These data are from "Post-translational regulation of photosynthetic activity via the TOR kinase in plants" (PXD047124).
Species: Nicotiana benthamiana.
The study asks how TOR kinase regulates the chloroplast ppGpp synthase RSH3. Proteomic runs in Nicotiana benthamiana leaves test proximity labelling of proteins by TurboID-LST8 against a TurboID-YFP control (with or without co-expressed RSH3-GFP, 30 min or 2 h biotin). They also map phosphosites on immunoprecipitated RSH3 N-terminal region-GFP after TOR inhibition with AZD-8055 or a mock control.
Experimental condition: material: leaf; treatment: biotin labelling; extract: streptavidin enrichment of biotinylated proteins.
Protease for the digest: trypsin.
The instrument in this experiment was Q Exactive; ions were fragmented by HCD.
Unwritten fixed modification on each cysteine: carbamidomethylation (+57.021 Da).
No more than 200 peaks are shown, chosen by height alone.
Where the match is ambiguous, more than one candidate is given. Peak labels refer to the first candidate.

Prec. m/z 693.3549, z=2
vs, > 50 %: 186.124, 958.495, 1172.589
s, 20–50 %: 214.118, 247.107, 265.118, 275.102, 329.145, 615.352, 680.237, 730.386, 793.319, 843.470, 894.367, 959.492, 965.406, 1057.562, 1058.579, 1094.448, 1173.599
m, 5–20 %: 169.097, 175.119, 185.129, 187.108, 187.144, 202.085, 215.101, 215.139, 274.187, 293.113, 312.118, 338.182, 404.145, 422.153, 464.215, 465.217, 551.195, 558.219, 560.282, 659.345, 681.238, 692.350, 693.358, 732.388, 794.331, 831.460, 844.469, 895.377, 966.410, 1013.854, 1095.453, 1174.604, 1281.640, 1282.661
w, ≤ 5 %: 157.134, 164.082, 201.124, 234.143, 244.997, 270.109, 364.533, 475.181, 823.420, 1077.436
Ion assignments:
175.119: y1
274.187: y2
615.352: y5
730.386: y6
843.470: y7
958.495: y8
1057.562: y9
1172.589: y10
214.118: b2
329.145: b3
312.118: b3-NH3
186.124: a2
693.358: p^2
187.108: VD-CO internal
215.101: VD internal
844.469: y7 isotope
959.492: y8 isotope
1173.599: y10 isotope
1174.604: y10 2nd isotope
Potential peptides:
#1 NVDVDLDNQVVR (0.99)
Modifications: none
Formula: C57H96N18O22
Precursor mass error: +0.4 ppm
Matched intensity: 50%
Measured neutral mass: 1384.695 Da
Order not fixed by the main ion series: N1-V2, N8-V10